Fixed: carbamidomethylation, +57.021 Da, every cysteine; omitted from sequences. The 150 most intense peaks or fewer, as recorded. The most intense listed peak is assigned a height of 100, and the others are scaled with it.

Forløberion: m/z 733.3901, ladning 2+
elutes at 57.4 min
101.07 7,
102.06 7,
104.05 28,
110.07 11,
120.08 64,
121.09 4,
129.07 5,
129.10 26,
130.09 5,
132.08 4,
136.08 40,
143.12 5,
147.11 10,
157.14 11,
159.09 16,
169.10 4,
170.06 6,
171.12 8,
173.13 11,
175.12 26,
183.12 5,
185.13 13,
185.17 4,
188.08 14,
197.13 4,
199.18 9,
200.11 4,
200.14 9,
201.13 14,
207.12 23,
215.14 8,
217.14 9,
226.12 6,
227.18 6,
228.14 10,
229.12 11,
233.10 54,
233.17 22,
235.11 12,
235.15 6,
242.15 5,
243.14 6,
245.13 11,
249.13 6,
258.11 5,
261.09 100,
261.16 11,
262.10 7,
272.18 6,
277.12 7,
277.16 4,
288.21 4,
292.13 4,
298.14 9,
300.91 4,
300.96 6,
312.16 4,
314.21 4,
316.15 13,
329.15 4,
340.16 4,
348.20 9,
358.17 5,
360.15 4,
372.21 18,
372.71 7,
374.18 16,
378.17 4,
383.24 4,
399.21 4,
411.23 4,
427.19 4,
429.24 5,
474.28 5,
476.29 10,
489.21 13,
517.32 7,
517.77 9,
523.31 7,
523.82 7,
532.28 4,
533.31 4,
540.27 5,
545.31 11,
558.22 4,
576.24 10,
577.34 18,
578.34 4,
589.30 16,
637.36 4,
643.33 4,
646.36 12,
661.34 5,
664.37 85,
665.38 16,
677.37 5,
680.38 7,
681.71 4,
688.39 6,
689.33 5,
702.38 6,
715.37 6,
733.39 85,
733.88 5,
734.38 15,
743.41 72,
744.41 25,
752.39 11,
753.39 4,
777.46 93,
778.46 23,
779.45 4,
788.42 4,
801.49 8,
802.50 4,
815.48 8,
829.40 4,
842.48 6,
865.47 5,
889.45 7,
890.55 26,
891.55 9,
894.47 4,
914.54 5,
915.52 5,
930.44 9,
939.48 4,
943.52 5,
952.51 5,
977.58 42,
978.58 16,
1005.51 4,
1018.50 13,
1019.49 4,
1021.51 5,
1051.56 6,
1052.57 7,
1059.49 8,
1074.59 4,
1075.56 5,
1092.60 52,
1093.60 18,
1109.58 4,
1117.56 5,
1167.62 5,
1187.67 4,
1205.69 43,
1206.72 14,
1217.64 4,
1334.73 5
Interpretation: MELDSLLSTSTLR, near certain
PTMs: none
Chemical formula: C61H108N16O23S
Calculated mass: 1464.7494 Da
Precursor mass error: +11.1 ppm
Taxon: Carnobacterium maltaromaticum
Residues the ladder does not order: S10-T11
Peak labels:
175.12: y1
288.21: y2
476.29: y4
577.34: y5
664.37: y6
777.46: y7
890.55: y8
977.58: y9
1092.60: y10
1205.69: y11
1334.73: y12
261.09: b2
374.18: b3
489.21: b4
576.24: b5
689.33: b6
889.45: b8
646.36: y6-H2O
1074.59: y10-H2O
1187.67: y11-H2O
558.22: b5-H2O
233.10: a2
733.39: p^2
173.13: internal SL-CO
183.12: internal SL-H2O
197.13: internal TL-H2O
199.18: internal LL-CO
201.13: internal SL
215.14: internal TL
227.18: internal LL
229.12: internal LD
243.14: internal EL
298.14: internal LDS-H2O
314.21: internal SLL
316.15: internal LDS
340.16: internal ELD-H2O
358.17: internal ELD
429.24: internal LDSL
102.06: imm(E)
104.05: imm(M)
262.10: b2 M+1
578.34: y5 M+1
665.38: y6 M+1
778.46: y7 M+1
891.55: y8 M+1
978.58: y9 M+1
1093.60: y10 M+1

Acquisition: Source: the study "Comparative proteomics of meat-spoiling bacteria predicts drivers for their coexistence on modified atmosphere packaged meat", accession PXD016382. Conditions of this sample: material: bacterial cells; medium: meat simulation medium; time: exponential growth phase. Protease used: trypsin. Note that the data were acquired on Q Exactive HF-X with HCD fragmentation.